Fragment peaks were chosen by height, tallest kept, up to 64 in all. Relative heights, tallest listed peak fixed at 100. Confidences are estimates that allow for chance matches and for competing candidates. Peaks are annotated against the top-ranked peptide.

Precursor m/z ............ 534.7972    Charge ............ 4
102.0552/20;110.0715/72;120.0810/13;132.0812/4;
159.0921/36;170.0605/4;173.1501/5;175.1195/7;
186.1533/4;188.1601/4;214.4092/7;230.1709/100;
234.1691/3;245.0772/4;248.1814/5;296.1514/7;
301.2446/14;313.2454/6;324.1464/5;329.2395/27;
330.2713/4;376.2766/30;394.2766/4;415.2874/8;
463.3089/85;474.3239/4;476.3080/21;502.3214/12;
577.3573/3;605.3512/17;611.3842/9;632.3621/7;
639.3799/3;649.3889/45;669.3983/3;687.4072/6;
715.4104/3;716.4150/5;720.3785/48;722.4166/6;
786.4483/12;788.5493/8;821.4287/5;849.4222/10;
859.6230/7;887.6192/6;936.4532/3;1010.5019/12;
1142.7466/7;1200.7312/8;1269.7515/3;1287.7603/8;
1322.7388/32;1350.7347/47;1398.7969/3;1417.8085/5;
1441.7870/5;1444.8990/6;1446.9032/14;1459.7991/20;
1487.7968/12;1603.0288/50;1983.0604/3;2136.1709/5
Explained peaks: 376.2766: y1 | 463.3089: y2 | 649.3889: y3 | 786.4483: y4 | 1200.7312: y6 | 1287.7603: y7 | 329.2395: b1 | 476.3080: b2 | 605.3512: b3 | 720.3785: b4 | 849.4222: b5 | 936.4532: b6 | 1350.7347: b8 | 1487.7968: b9 | 632.3621: y3-17 | 1269.7515: y7-18 | 1398.7969: y8-18 | 301.2446: a1 | 577.3573: a3 | 821.4287: a5 | 1322.7388: a8 | 1459.7991: a9 | 2136.1709: prec | 245.0772: ED internal | 296.1514: HW-28 internal | 324.1464: HW internal | 415.2874: GK[TMT6plex] internal | 502.3214: SGK[TMT6plex] internal | 639.3799: SGK[TMT6plex]H internal | 102.0552: E immonium | 110.0715: H immonium | 120.0810: F immonium | 159.0921: W immonium | 230.1709: whole tag
Plausible peptides:
* [TMT6plex]-VFEDESGK[TMT6plex]HWSK[TMT6plex], 0.99
Chemical formula: C89[13C]12H153N20[15N]3O27; Calculated mass: 2135.1620 Da; Share of listed intensity explained: 78%; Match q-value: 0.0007; Protein's organism: Homo sapiens; Residues the ladder does not order: G7-K8

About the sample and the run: The analysed material came from Homo sapiens. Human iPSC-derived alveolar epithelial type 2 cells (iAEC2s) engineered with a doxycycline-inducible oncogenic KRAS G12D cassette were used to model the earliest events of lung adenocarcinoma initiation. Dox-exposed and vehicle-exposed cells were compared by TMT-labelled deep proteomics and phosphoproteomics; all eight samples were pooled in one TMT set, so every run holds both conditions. Sample details: strain: iPSC line with NKX2-1 GFP and SFTPC tdTomato reporters; material: iPSC-derived alveolar epithelial type 2 cells; genotype: doxycycline-inducible KRAS G12D in AAVS1; extract: whole proteome; tmt mix: doxycycline vs vehicle. Digestion of the proteins employed trypsin. Acquired on Q Exactive HF-X. Fragment peaks have been charge-reduced to 1+ wherever their charge could be determined.